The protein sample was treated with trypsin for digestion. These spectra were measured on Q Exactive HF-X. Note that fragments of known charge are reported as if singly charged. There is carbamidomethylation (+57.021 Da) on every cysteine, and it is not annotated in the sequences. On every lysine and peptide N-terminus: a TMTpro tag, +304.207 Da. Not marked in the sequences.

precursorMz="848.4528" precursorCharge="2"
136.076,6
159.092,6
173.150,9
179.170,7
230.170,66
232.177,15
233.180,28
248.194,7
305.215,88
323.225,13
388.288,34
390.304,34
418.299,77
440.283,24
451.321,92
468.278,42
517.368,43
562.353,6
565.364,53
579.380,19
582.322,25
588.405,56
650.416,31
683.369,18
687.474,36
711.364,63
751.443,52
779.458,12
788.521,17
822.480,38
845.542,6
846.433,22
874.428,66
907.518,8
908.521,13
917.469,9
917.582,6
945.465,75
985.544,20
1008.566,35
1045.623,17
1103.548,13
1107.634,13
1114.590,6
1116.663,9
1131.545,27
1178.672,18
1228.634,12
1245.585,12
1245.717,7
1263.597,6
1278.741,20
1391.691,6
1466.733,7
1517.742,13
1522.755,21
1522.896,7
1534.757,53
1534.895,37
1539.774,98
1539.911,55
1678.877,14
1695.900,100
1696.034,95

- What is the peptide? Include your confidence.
  YNEYAWNK
Confidence: very strong, 99%

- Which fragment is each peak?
  136.076 imm(Y)
159.092 imm(W)
305.215 intact tag
440.283 a1
451.321 y1
468.278 b1
565.364 y2
582.322 b2
683.369 a3
711.364 b3
751.443 y3
822.480 y4
846.433 a4
874.428 b4
917.469 a5
945.465 b5
985.544 y5
1103.548 a6
1114.590 y6
1131.545 b6
1228.634 y7
1245.585 b7
1695.900 prec

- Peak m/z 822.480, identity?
  m/z 822.480 is y4: the last 4 residues (AWNK), charge 1+.

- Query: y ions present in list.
  y1, y2, y3, y4, y5, y6 and y7.

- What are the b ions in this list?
  b1, b2, b3, b4, b5, b6 and b7.